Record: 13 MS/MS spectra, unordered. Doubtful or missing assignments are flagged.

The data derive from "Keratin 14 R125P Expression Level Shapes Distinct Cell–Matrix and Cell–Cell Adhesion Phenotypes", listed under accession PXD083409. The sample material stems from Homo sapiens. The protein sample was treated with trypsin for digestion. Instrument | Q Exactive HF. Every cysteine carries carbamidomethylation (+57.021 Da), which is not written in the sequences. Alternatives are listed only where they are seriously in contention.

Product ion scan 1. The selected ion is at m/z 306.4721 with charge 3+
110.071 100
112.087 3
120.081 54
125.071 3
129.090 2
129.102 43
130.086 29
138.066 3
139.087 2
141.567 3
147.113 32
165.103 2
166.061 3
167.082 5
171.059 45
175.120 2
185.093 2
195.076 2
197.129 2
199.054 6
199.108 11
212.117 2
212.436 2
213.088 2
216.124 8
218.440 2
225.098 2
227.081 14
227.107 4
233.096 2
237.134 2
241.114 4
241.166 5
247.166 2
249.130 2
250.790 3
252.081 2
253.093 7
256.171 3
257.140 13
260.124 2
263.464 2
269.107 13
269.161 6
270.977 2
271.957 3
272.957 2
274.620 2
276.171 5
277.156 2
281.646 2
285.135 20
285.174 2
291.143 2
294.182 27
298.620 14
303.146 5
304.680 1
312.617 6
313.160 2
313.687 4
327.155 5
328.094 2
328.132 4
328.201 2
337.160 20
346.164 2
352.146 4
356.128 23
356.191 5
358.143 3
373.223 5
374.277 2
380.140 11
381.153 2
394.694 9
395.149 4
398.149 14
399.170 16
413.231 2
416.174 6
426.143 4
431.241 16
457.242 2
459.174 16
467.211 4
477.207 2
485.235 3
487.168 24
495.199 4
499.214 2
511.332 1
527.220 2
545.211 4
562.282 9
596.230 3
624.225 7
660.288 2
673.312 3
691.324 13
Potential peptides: none found
Measured neutral mass: 916.394 Da

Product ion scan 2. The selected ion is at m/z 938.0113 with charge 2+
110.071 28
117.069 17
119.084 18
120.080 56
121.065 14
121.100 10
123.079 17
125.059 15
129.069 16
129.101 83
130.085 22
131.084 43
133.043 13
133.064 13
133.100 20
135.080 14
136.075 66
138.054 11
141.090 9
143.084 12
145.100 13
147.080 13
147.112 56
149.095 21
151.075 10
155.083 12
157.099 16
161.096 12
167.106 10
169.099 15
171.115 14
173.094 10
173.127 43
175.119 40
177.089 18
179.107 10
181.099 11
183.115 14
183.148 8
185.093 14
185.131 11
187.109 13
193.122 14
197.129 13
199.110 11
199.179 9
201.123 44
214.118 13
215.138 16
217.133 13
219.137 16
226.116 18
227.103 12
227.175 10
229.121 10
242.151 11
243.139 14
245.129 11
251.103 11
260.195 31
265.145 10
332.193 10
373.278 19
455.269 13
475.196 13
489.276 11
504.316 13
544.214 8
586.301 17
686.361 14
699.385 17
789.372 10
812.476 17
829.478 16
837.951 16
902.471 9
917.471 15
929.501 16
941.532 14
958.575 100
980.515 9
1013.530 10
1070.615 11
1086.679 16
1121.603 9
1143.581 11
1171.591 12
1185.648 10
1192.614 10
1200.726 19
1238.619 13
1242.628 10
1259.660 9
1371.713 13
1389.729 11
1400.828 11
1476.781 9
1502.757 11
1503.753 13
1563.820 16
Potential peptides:
1) SLGGCSLNKPPFLMLLK 99%
Chemical formula: C85H143N21O22S2
Calculated mass: 1874.0158 Da
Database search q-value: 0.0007
Protein: Laminin subunit alpha-3 (LAMA3, Q16787)
Measured neutral mass: 1874.008 Da
Cleavage: one end was not made by the enzyme
Peak annotations: imm(F) at 120.08, y1-H2O at 129.10, y1-NH3 at 130.09, imm(C(cam)) at 133.04, y1 at 147.11, a2 at 173.13, b2-H2O at 183.12, b2 at 201.12, y2 at 260.20, y3 at 373.28, b5 at 475.20, y4 at 504.32, b6-H2O at 544.21, int. PPFLM at 586.30, b13++ at 686.36, int. PPFLML at 699.39, b8 at 789.37, y15++ at 837.95, parent-NH3++ at 929.50, y8 at 958.58, y9 at 1086.68, y10 at 1200.73, b13 at 1371.71, y12 at 1400.83, b14 at 1502.76, b14 isotope at 1503.75

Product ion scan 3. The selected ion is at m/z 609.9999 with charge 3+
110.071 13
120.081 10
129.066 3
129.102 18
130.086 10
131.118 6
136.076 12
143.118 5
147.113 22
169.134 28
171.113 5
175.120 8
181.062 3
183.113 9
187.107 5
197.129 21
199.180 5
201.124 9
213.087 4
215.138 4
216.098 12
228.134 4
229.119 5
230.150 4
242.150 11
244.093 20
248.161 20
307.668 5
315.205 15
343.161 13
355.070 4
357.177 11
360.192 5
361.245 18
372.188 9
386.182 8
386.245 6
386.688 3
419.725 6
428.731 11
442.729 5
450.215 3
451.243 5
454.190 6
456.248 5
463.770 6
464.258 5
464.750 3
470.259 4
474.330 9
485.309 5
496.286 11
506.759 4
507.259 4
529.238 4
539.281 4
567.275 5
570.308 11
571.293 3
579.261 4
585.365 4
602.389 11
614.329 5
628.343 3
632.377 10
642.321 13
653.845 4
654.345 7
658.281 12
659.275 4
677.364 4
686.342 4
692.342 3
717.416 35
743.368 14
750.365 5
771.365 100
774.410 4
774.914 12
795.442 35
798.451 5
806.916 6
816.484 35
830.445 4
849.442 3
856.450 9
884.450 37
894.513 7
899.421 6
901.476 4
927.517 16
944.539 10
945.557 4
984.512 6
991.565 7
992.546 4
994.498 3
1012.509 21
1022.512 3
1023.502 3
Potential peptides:
1) LGDREAELQVDQILTK 99%
Chemical formula: C78H134N22O28
Calculated mass: 1826.9738 Da
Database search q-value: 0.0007
Protein: Laminin subunit alpha-3 (LAMA3, Q16787)
Measured neutral mass: 1826.978 Da
Cleavage: one end was not made by the enzyme
Peak annotations: y1-H2O at 129.10, y1-NH3 at 130.09, a2 at 143.12, y1 at 147.11, b2 at 171.11, int. LT-H2O at 197.13, int. LT at 215.14, int. DQ-CO at 216.10, int. QV at 228.13, y2-H2O at 230.15, int. LQ at 242.15, int. DQ at 244.09, y2 at 248.16, int. QVD at 343.16, int. DQI at 357.18, y3 at 361.25, b7++ at 386.18, b8++ at 442.73, int. LQVD at 456.25, y8-H2O++ at 463.77, y8-NH3++ at 464.26, int. ELQV at 470.26, y4 at 474.33, b9++ at 506.76, b9++ isotope at 507.26, y5-NH3 at 585.37, y5 at 602.39, a6 at 614.33, b6 at 642.32, y6 at 717.42, a7 at 743.37, b7 at 771.37, y7 at 816.48, y15-NH3++ at 849.44, a8 at 856.45, b8 at 884.45, y8-NH3 at 927.52, y8 at 944.54, a9 at 984.51, b9-H2O at 994.50, b9 at 1012.51

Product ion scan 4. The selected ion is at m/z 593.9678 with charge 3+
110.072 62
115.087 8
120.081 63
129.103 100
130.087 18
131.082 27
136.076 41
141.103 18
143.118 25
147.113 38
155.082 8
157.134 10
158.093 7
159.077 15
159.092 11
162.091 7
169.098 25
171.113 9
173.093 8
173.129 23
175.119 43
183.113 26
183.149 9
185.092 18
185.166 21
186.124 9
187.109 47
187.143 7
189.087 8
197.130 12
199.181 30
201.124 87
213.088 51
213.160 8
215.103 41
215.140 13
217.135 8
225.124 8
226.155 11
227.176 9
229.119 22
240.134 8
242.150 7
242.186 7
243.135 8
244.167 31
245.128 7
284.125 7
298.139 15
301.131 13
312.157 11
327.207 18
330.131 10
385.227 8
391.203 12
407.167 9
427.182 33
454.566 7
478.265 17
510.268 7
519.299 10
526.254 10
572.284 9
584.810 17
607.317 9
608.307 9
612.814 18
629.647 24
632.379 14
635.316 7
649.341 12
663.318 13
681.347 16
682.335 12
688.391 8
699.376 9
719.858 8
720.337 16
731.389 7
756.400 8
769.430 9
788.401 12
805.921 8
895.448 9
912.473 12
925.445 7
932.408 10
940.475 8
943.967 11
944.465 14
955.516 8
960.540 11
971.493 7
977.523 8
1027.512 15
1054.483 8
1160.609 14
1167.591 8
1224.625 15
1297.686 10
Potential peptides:
1) DVNVQGPDWHLKM(+15.99)PK 98%
Chemical formula: C79H122N22O23S
Calculated mass: 1778.8774 Da
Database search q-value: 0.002
Protein: Neuroblast differentiation-associated protein AHNAK (AHNAK, Q09666)
Measured neutral mass: 1778.882 Da
Cleavage: one end was not made by the enzyme
Peak annotations: imm(H) at 110.07, y1-H2O at 129.10, y1-NH3 at 130.09, y1 at 147.11, imm(W) at 159.09, a2 at 187.11, b2 at 215.10, y2-H2O at 226.16, y2 at 244.17, y6++ at 385.23, y3 at 391.20, y7++ at 478.27, y4 at 519.30, y10++ at 612.81, y5 at 632.38, y6 at 769.43, y7 at 955.52, y9 at 1167.59, y10 at 1224.63

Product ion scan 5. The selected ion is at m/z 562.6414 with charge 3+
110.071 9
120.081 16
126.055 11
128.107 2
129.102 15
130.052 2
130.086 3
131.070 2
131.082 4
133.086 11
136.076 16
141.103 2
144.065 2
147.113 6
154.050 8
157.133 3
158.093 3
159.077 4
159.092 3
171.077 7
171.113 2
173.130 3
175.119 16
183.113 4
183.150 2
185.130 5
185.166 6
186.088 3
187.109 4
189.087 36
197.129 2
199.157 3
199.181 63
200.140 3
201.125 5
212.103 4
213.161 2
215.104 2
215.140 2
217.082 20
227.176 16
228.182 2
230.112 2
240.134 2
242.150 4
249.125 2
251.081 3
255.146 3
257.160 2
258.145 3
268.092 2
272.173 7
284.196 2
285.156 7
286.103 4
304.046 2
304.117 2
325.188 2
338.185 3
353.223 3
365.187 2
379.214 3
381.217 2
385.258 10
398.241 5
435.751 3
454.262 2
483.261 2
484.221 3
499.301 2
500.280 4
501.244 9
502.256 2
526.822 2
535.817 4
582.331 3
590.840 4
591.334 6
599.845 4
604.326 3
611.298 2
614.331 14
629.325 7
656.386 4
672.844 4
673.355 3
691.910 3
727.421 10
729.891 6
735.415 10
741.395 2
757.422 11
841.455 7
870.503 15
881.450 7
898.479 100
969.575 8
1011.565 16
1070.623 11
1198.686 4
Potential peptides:
1) SESALQTVIKEDLPR 99%
Chemical formula: C72H124N20O26
Calculated mass: 1684.8996 Da
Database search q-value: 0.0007
Protein: Laminin subunit alpha-3 (LAMA3, Q16787)
Measured neutral mass: 1684.902 Da
Cleavage: one end was not made by the enzyme
Peak annotations: y1-NH3 at 158.09, y1 at 175.12, a2 at 189.09, b2 at 217.08, y2-NH3 at 255.15, y2 at 272.17, b3-H2O at 286.10, b3 at 304.12, y6++ at 379.21, y3 at 385.26, y7++ at 435.75, y4-NH3 at 483.26, y4 at 500.28, y9++ at 535.82, y10-H2O++ at 590.84, y10-NH3++ at 591.33, y10++ at 599.85, y5 at 629.33, y11++ at 656.39, y12++ at 691.91, y13++ at 735.42, y6 at 757.42, y7 at 870.50, y8 at 969.58, y9 at 1070.62, y10 at 1198.69

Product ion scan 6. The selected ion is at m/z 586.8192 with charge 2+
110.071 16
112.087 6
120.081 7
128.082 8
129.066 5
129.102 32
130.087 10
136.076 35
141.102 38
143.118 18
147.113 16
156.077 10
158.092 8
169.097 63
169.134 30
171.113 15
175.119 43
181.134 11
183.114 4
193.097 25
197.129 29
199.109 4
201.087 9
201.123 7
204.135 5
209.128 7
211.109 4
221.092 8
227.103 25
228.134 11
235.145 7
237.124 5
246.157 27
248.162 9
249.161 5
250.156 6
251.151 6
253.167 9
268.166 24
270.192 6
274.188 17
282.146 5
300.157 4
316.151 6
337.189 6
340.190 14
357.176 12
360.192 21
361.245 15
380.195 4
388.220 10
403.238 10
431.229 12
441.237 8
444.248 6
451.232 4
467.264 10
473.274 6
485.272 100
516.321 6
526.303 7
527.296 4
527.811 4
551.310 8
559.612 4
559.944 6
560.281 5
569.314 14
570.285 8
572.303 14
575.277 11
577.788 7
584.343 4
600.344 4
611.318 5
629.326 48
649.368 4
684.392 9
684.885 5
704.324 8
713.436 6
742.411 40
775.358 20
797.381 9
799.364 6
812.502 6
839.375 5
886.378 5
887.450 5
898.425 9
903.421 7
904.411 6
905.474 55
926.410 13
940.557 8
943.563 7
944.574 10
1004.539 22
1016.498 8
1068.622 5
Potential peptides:
1) APVYLGSPPSGK 99%
Chemical formula: C54H85N13O16
Calculated mass: 1171.6237 Da
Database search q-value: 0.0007
Protein: Laminin subunit alpha-3 (LAMA3, Q16787)
Measured neutral mass: 1171.624 Da
Peak annotations: y1-H2O at 129.10, y1-NH3 at 130.09, imm(Y) at 136.08, a2 at 141.10, int. LG-CO at 143.12, y1 at 147.11, b2 at 169.10, int. PV-CO at 169.13, int. LG at 171.11, int. PV at 197.13, y2 at 204.14, b3-H2O at 250.16, b3 at 268.17, int. SPP at 282.15, int. PVY at 360.19, y4 at 388.22, b4 at 431.23, y5-H2O at 467.26, int. PVYL at 473.27, y5 at 485.27, b5-H2O at 526.30, y6 at 572.30, y7-H2O at 611.32, y7 at 629.33, y8 at 742.41, y9 at 905.47, y10 at 1004.54

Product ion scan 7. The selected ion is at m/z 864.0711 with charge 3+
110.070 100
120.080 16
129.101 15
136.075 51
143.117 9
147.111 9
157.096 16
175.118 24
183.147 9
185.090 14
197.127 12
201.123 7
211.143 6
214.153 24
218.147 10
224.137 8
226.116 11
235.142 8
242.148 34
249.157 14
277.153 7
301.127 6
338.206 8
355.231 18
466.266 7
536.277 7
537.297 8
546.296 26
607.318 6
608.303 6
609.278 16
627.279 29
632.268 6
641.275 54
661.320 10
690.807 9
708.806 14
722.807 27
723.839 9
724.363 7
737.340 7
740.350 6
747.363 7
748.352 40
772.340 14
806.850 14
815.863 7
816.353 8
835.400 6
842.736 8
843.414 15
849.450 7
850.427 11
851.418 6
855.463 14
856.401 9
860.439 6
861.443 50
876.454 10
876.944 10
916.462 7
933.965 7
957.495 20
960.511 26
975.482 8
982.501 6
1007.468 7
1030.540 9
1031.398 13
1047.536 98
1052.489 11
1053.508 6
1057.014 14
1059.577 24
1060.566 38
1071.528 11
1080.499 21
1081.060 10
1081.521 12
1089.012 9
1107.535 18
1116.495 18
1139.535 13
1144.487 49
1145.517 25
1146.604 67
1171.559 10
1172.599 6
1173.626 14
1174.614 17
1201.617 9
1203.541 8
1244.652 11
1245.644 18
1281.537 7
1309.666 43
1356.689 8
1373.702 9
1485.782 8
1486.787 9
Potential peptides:
1) SPQTYMDGLLHYVSVISDNSGLR and a potassium ion in place of a proton (+37.956 Da), position not fixed by the fragments 90%
Protein: Laminin subunit alpha-3 (LAMA3, Q16787)
Measured neutral mass: 2589.191 Da
Peak annotations: imm(H) at 110.07, imm(Y) at 136.08, a2 at 157.10, y1 at 175.12, b2 at 185.09, int. IS at 201.12, int. PQ at 226.12, int. HY at 301.13, y5 at 546.30, b11-H2O++ at 632.27, b11++ at 641.28, y6 at 661.32, b12++ at 722.81, y7 at 748.35, b13++ at 772.34, b14-H2O++ at 806.85, b14++ at 815.86, y8 at 861.44, y9 at 960.51, y18++ at 1007.47, b9 at 1031.40, y10 at 1047.54, y19-NH3++ at 1080.50, y19++ at 1089.01, y20++ at 1139.54, b10 at 1144.49, y11 at 1146.60, y21++ at 1203.54, b11 at 1281.54, y12 at 1309.67

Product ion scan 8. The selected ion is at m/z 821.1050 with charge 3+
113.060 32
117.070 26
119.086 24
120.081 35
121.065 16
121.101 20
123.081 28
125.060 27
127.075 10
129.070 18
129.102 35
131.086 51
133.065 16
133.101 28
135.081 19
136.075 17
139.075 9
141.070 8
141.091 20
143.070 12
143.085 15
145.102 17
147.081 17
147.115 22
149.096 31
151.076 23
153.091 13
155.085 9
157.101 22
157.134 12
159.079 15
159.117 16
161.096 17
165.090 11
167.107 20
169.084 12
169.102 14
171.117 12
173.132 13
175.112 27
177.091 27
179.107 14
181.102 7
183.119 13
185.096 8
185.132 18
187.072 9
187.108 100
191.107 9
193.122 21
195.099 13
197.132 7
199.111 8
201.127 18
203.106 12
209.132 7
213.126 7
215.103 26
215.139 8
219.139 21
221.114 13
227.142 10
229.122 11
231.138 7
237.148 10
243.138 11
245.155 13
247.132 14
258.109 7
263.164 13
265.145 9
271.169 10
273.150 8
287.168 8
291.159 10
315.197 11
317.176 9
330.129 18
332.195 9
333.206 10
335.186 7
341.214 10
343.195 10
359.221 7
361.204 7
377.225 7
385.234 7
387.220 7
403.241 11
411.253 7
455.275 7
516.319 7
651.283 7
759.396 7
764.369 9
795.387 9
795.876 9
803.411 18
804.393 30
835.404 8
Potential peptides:
1) ALFALLEIPKGDDELAIDVM(+15.99)DR picked at isotope +1 65%
Measured neutral mass: 2460.293 Da (M+1 peak)
Peak annotations: imm(F) at 120.08, a2 at 157.13, b2 at 185.13, b3 at 332.20, b4-H2O at 385.23, b4 at 403.24, b5 at 516.32, y5 at 651.28, y20+++ at 759.40, y6 at 764.37, y14++ at 795.39, y7 at 835.40

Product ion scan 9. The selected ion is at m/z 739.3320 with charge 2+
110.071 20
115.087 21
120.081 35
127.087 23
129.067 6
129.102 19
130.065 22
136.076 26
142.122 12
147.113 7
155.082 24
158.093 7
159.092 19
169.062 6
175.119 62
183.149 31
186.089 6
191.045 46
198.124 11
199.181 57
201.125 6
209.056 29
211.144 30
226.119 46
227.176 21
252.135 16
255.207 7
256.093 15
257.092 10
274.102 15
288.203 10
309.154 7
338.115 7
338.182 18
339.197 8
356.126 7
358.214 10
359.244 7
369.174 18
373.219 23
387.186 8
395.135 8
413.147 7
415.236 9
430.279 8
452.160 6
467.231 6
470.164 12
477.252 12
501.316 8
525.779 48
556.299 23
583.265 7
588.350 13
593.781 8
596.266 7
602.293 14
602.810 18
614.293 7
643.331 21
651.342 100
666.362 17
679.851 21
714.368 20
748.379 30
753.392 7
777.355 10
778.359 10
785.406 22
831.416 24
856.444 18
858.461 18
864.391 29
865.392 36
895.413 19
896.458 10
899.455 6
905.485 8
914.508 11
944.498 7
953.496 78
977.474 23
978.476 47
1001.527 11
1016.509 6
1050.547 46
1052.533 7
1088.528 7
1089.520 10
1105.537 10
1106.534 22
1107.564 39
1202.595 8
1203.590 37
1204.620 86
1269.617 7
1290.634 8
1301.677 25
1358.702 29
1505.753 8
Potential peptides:
1) EGFGGLM(+15.99)CSAAAIR with a sodium ion in place of a proton (+21.982 Da) (unlocalised) 90%
Protein: Laminin subunit beta-3 (LAMB3, Q13751)
Measured neutral mass: 1476.649 Da
Peak annotations: imm(F) at 120.08, y1-NH3 at 158.09, y1 at 175.12, b2-H2O at 191.05, b2 at 209.06, y2 at 288.20, b3-H2O at 338.12, b3 at 356.13, y3 at 359.24, b4-H2O at 395.14, b4 at 413.15, y4 at 430.28, b5-H2O at 452.16, b5 at 470.16, y5 at 501.32, y6 at 588.35, y7 at 748.38, y8-CH4SO at 831.42, y8 at 895.41, y9-CH4SO at 944.50, y10-CH4SO at 1001.53, y11-NH3 at 1105.54, y12 at 1269.62

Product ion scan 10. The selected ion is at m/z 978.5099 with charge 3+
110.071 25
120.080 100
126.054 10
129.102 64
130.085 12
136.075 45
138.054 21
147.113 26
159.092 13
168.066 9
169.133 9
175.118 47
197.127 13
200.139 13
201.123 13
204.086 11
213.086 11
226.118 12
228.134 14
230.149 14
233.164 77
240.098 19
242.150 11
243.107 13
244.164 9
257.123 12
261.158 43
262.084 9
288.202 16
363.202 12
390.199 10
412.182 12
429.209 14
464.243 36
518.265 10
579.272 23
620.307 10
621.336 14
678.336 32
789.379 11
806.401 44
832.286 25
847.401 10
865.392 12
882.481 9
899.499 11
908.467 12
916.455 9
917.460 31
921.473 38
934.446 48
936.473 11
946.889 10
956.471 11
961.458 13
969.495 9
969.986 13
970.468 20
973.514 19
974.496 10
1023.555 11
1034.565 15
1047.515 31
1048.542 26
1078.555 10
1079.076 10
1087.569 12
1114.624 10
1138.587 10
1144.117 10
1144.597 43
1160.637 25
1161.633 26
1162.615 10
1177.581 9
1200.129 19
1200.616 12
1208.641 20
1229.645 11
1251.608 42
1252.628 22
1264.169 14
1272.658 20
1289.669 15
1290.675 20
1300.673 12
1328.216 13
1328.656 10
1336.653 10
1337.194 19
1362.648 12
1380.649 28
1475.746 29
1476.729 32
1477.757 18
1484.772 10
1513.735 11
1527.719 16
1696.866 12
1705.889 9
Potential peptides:
1) FLEQQNQVLQ(+0.98)TKWELLQQVDTSTR 60%
2) FLEQQNQ(+0.98)VLQTKWELLQQVDTSTR 20%
3) FLEQQN(+0.98)QVLQTKWELLQQVDTSTR 10%
Same sequence; the site is what is uncertain.
Protein: Keratin, type II cytoskeletal 1 (KRT1, P04264)
Measured neutral mass: 2932.508 Da
Peak annotations for the first candidate: imm(F) at 120.08, imm(W) at 159.09, y1 at 175.12, int. QV-CO at 200.14, int. QV at 228.13, int. TK at 230.15, a2 at 233.16, int. LQ at 242.15, int. QN at 243.11, int. QQ at 257.12, b2 at 261.16, y3 at 363.20, b3 at 390.20, y4 at 464.24, b4 at 518.27, y5 at 579.27, y6 at 678.34, y7-NH3 at 789.38, y7 at 806.40, y15-H2O++ at 908.47, y8-H2O at 916.46, y15++ at 917.46, y8 at 934.45, b8-H2O at 969.50, b8-NH3 at 970.47, y17++ at 1023.56, y18-H2O++ at 1078.56, y18-NH3++ at 1079.08, y18++ at 1087.57, y19++ at 1144.60, y10 at 1160.64, y10 isotope at 1161.63, y20-NH3++ at 1200.13, y20++ at 1208.64, y21++ at 1272.66, y11 at 1289.67, y11 isotope at 1290.68, y22-NH3++ at 1328.66, y22++ at 1337.19, y12 at 1475.75

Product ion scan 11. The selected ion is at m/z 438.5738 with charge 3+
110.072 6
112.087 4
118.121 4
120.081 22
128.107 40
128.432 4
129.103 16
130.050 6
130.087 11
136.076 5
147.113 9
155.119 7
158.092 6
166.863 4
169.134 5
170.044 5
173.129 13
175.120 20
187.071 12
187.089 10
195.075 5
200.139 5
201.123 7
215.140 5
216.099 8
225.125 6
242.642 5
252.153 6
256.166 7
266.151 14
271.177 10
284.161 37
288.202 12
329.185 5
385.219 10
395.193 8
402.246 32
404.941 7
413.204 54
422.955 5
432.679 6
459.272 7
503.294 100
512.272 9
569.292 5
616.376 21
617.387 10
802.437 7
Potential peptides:
1) (+42.01)-IQEVGEITNLR 85%
Chemical formula: C56H96N16O20
Calculated mass: 1312.6987 Da
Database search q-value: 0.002
Protein: Laminin subunit beta-3 (LAMB3, Q13751)
Measured neutral mass: 1312.700 Da
Peak annotations: imm(R-NH3) at 112.09, a1 at 128.11, y1-NH3 at 158.09, y1 at 175.12, int. GE at 187.07, int. IT at 215.14, int. TN at 216.10, y4++ at 252.15, a2 at 256.17, b2-H2O at 266.15, y2-NH3 at 271.18, b2 at 284.16, y2 at 288.20, int. ITN at 329.19, y3-NH3 at 385.22, b3-H2O at 395.19, y3 at 402.25, b3 at 413.20, y4 at 503.29, b4 at 512.27, b5 at 569.29, y5 at 616.38, y7 at 802.44

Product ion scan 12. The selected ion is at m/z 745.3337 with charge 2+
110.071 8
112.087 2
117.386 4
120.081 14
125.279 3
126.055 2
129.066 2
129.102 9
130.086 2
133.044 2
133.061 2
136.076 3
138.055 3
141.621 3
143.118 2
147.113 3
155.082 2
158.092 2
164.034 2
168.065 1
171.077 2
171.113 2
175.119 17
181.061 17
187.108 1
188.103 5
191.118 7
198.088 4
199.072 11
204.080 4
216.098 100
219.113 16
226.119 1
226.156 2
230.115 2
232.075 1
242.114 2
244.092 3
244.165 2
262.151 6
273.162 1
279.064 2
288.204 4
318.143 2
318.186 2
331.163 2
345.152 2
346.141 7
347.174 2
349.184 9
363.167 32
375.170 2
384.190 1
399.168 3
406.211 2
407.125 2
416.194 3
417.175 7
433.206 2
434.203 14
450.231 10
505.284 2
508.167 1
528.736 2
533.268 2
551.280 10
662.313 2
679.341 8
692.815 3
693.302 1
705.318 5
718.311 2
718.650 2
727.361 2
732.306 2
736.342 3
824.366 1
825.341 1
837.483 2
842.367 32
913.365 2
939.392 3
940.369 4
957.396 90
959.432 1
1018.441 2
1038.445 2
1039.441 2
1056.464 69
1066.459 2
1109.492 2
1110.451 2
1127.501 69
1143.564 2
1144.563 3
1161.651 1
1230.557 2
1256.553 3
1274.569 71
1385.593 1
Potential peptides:
1) SQFAVDM(+31.99)QTTSSR 90%
Chemical formula: C59H96N18O25S
Calculated mass: 1488.6515 Da
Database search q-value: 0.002
Protein: Laminin subunit alpha-3 (LAMA3, Q16787)
Measured neutral mass: 1488.653 Da
Peak annotations: imm(R-NH3) at 112.09, imm(F) at 120.08, int. AV-CO at 143.12, y1-NH3 at 158.09, int. AV at 171.11, y1 at 175.12, a2 at 188.10, int. FA-CO at 191.12, b2-H2O at 198.09, b2-NH3 at 199.07, b2 at 216.10, int. FA at 219.11, int. QT at 230.12, y2 at 262.15, int. DM(+31.99) at 279.06, y6-H2O++ at 331.16, b3-NH3 at 346.14, int. QFA at 347.17, y3 at 349.18, b3 at 363.17, a4 at 406.21, int. DM(+31.99)Q at 407.13, b4-H2O at 416.19, b4-NH3 at 417.18, y4-NH3 at 433.21, b4 at 434.20, y4 at 450.23, y9++ at 528.74, b5 at 533.27, y5 at 551.28, y6-NH3 at 662.31, y6 at 679.34, y12-H2O++ at 692.82, y12-NH3++ at 693.30, y7-NH3 at 825.34, y7 at 842.37, b8 at 939.39, y8-NH3 at 940.37, y8 at 957.40, y9-H2O at 1038.45, y9-NH3 at 1039.44, y9 at 1056.46, y10-H2O at 1109.49, y10 at 1127.50, y11-H2O at 1256.55, y11 at 1274.57, y12-NH3 at 1385.59

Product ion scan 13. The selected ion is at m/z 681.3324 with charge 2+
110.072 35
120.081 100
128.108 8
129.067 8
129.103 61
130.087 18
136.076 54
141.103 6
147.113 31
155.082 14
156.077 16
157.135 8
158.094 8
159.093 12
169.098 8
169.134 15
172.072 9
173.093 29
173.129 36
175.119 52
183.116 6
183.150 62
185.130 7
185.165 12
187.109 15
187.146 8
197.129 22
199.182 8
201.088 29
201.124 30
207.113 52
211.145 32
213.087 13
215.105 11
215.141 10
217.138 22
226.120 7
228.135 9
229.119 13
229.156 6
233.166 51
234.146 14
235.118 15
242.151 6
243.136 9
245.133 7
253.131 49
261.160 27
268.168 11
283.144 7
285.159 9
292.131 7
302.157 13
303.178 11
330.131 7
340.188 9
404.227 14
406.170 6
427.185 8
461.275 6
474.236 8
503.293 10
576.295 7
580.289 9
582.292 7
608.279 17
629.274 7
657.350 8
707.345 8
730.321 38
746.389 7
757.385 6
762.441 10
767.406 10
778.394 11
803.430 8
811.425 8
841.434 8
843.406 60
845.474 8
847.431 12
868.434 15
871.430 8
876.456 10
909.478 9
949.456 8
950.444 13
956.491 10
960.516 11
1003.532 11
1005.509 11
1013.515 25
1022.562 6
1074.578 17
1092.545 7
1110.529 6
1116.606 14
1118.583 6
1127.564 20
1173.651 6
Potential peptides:
1) SFNGLLTM(+31.99)YQR 90%
Chemical formula: C59H92N16O19S
Calculated mass: 1360.6445 Da
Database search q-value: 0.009
Protein: Laminin subunit beta-3 (LAMB3, Q13751)
Measured neutral mass: 1360.650 Da
Peak annotations: imm(F) at 120.08, imm(Y) at 136.08, y1-NH3 at 158.09, y1 at 175.12, a2 at 207.11, int. NGL at 285.16, y2 at 303.18, b4 at 406.17, y4 at 629.27, y5 at 730.32, y6 at 843.41, y7 at 956.49, y8 at 1013.52, y9-NH3 at 1110.53, y9 at 1127.56